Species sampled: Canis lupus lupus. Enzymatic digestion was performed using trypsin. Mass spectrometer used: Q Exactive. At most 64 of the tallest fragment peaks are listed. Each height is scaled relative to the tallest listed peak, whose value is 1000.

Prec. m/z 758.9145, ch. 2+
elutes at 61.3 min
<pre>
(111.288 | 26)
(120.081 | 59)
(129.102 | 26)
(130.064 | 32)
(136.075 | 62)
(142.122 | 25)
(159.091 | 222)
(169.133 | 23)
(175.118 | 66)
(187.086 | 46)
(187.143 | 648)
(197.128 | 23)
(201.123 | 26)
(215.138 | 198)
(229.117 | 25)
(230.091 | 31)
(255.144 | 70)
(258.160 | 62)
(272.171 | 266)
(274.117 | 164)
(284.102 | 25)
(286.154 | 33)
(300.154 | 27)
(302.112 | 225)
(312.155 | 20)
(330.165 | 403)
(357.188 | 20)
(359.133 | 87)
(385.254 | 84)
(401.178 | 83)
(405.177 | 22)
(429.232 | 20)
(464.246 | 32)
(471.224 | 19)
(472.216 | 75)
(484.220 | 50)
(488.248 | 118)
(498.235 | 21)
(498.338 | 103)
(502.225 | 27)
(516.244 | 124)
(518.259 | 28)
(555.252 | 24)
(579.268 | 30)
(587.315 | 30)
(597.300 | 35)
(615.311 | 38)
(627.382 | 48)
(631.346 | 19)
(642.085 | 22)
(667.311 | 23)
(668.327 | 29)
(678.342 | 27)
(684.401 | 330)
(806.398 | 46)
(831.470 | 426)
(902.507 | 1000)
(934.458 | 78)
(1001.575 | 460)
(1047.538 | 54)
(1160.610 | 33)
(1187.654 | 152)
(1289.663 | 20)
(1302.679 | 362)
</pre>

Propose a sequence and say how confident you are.
TIDWVAFGEIIPR (prob. 0.99)

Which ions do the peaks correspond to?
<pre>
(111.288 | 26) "n/a"
(120.081 | 59) "imm F"
(129.102 | 26) "n/a"
(130.064 | 32) "n/a"
(136.075 | 62) "n/a"
(142.122 | 25) "n/a"
(159.091 | 222) "imm W"
(169.133 | 23) "n/a"
(175.118 | 66) "y1"
(187.086 | 46) "n/a"
(187.143 | 648) "a2"
(197.128 | 23) "b2-H2O"
(201.123 | 26) "internal-ID-CO"
(215.138 | 198) "b2"
(229.117 | 25) "internal-ID"
(230.091 | 31) "n/a"
(255.144 | 70) "y2-NH3"
(258.160 | 62) "internal-WV-CO"
(272.171 | 266) "y2"
(274.117 | 164) "internal-DW-CO"
(284.102 | 25) "n/a"
(286.154 | 33) "internal-WV"
(300.154 | 27) "internal-GEI"
(302.112 | 225) "internal-DW"
(312.155 | 20) "b3-H2O"
(330.165 | 403) "b3"
(357.188 | 20) "internal-WVA"
(359.133 | 87) "n/a"
(385.254 | 84) "y3"
(401.178 | 83) "internal-DWV"
(405.177 | 22) "internal-AFGE"
(429.232 | 20) "n/a"
(464.246 | 32) "n/a"
(471.224 | 19) "n/a"
(472.216 | 75) "internal-DWVA"
(484.220 | 50) "n/a"
(488.248 | 118) "a4"
(498.235 | 21) "b4-H2O"
(498.338 | 103) "y4"
(502.225 | 27) "n/a"
(516.244 | 124) "b4"
(518.259 | 28) "n/a"
(555.252 | 24) "n/a"
(579.268 | 30) "n/a"
(587.315 | 30) "a5"
(597.300 | 35) "b5-H2O"
(615.311 | 38) "b5"
(627.382 | 48) "y5"
(631.346 | 19) "n/a"
(642.085 | 22) "n/a"
(667.311 | 23) "n/a"
(668.327 | 29) "n/a"
(678.342 | 27) "n/a"
(684.401 | 330) "y6"
(806.398 | 46) "n/a"
(831.470 | 426) "y7"
(902.507 | 1000) "y8"
(934.458 | 78) "n/a"
(1001.575 | 460) "y9"
(1047.538 | 54) "n/a"
(1160.610 | 33) "n/a"
(1187.654 | 152) "y10"
(1289.663 | 20) "n/a"
(1302.679 | 362) "y11"
</pre>

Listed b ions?
b2, b3, b4 and b5.

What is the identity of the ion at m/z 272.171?
The annotation at m/z 272.171 is y2, which stands for the last 2 residues (PR), charge 1+.